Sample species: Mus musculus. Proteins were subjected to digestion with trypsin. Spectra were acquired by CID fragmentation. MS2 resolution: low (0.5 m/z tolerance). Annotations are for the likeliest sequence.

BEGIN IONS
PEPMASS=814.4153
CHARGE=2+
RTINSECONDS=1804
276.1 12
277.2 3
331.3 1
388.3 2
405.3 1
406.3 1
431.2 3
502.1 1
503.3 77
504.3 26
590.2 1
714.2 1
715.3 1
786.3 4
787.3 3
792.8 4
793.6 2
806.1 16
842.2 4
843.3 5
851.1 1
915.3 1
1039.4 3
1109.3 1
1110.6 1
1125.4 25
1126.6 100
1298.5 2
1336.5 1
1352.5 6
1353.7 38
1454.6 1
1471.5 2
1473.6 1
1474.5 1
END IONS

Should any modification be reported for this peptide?
Yes, namely a TMT 6/10/11-plex tag on the N-terminus.

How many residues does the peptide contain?
13 amino acid residues.

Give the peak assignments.
276.1 = y2, 503.3 = b3, 504.3 = b3 iso1, 590.2 = y5, 786.3 = y7, 806.1 = precursor-NH3++, 842.2 = b6, 1125.4 = y10, 1352.5 = b11

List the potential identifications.
1) [TMT6plex]-TGDPNQPVAQDTR	99%